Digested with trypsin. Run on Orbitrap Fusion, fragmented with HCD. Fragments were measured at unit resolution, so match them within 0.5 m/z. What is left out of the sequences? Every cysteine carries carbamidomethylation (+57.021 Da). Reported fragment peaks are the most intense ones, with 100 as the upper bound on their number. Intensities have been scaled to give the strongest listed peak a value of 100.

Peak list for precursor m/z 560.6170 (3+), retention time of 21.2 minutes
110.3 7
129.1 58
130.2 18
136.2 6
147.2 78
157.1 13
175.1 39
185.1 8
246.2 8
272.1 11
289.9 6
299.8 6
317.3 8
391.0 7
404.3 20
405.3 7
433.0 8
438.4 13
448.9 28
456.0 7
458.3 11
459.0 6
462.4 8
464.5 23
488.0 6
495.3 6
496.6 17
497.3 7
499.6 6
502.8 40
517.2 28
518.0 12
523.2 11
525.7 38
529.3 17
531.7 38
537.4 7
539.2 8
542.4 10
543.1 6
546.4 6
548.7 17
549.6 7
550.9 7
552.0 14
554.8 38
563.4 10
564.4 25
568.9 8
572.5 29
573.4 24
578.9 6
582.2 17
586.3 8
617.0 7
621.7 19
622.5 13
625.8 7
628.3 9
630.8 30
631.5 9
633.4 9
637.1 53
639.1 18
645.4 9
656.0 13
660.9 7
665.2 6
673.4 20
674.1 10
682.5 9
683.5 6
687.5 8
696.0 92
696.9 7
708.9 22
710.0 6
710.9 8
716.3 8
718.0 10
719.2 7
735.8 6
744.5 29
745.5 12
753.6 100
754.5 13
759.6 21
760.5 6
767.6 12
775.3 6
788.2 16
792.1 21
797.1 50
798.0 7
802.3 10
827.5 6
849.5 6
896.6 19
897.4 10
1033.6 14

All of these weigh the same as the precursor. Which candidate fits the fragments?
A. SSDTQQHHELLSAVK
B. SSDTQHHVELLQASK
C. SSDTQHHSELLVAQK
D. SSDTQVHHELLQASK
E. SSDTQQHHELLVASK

A: SSDTQQHHELLSAVK. b and y ions matched to peaks: 23 for A, 13 for B, 10 for C, 13 for D and 19 for E.

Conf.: almost certain
Fragment assignments: 753.6: y13(2+), 696.0: y12(2+), 147.2: y1, 129.1: y1-H2O, 797.1: y14(2+), 502.8: y13(3+), 175.1: b2, 531.7: y14(3+), 525.7: b9(2+), 554.8: precursor-H2O(3+), 448.9: y8(2+), 708.9: b13-H2O(2+), 759.6: y7, 673.4: b12-H2O(2+), 404.3: y4, 896.6: y8, 639.1: b11(2+), 582.2: b10(2+), 1033.6: y9, 767.6: b14(2+), 897.4: y8 isotope, 718.0: b13(2+), 645.4: y11(2+), 682.5: b12(2+), 317.3: y3, 246.2: y2, 405.3: y4 isotope, 110.3: imm H, 760.5: y7 isotope